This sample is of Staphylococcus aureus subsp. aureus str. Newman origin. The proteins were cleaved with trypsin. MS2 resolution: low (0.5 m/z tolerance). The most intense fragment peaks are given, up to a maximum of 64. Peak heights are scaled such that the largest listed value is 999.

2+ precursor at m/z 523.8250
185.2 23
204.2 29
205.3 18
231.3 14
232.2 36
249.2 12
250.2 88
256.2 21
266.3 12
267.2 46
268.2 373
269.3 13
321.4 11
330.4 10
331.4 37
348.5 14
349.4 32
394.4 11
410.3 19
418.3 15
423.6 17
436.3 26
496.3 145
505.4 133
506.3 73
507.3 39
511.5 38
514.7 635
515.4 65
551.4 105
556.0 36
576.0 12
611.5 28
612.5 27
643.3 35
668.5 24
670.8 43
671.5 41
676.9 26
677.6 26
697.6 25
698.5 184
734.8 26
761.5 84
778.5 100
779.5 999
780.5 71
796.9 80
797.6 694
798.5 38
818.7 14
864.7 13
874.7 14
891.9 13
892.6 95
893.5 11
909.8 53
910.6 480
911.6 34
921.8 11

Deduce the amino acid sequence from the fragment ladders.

Precursor neutral mass is 1045.635 Da (m/z 523.8250, charge state 2+).

y series read C-terminus first; origin at water plus a proton (19.018):
y? 268.2: +249.2 = a stretch that the mass alone does not identify
y? 496.3: +228.1 = maybe D + L/I, or E + V, or M + P, or N + N; order not shown
y? 611.5: +115.2 = D
y? 698.5: +87.0 = S
y? 797.6: +99.1 = V
y? 910.6: +113.0 = L/I
Between the last y ion and the whole peptide (MH+): 136.0 = a stretch that the mass alone does not identify

b ladder as read from the N-terminus, with a proton (1.007) as the base:
b? 250.2: +249.2 = a stretch that the mass alone does not identify
b? 349.4: +99.2 = V
b? 436.3: +86.9 = S
b? 551.4: +115.1 = D
b? 779.5: +228.1 = maybe D + L/I, or E + V, or M + P, or N + N; order not shown
b? 892.6: +113.1 = L/I
From the final b ion to the full peptide (MH+, water subtracted): 136.0 = a stretch that the mass alone does not identify

Reading, N- to C-terminus: <gap 136.0>LVSD<gap 228.1>L<gap 136.0> (unresolved stretches are given as masses). Mass does not tell L from I, so L stands for either.

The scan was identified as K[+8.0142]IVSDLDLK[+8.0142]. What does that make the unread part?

136.0 = K[+8.0142] (calculated 136.109)
228.1 = LD (calculated 228.111)
136.0 = K[+8.0142] (calculated 136.109)
Whole peptide: calculated 1045.635 Da, measured 1045.635.

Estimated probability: 0.99
Assigned peaks: {"268.2": "y2", "496.3": "y4", "611.5": "y5", "698.5": "y6", "797.6": "y7", "910.6": "y8", "250.2": "b2", "349.4": "b3", "436.3": "b4", "551.4": "b5", "779.5": "b7", "892.6": "b8", "232.2": "b2-H2O", "331.4": "b3-H2O", "761.5": "b7-H2O", "514.7": "precursor-H2O++", "798.5": "y7 13C", "911.6": "y8 13C"}